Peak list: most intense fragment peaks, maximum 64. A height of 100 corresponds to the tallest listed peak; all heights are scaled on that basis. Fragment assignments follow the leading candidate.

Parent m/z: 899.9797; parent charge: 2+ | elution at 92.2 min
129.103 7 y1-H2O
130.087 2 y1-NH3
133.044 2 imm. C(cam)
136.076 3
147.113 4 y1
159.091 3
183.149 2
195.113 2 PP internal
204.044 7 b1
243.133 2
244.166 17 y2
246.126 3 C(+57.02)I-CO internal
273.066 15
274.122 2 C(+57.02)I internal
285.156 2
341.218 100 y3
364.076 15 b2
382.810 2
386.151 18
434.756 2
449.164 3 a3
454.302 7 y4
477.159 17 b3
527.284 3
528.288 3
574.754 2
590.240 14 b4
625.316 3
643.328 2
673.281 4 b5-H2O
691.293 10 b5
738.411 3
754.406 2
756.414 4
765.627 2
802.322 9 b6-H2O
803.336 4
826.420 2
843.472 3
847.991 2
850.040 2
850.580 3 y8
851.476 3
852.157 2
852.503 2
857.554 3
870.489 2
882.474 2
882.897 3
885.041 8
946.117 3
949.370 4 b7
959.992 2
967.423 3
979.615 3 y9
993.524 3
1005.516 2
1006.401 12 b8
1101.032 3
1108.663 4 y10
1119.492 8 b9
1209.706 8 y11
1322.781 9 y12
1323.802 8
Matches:
1) (+43.01)-C(+57.02)C(+57.02)ILTEEGLLLIPPK: 99%
Modified residues: carbamylation on the N-terminus, carbamidomethylation on C1 and carbamidomethylation on C2; Molecular formula: C79H135N19O24S2; Precursor mass error: +4.4 ppm; Intensity explained: 67%; Source protein: Pleckstrin homology-like domain family A member 1 (PHLDA1, Q8WV24); Precursor neutral mass: 1797.945 Da; Order taken from the database: none

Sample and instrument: The sample originates from Homo sapiens. Recorded for this sample: strain: U2OS; treatment: untreated; time: 0 h; extract: His10-SUMO-2 conjugate purification (denaturing). The protein sample was treated with trypsin for digestion. How were the ions fragmented? By HCD.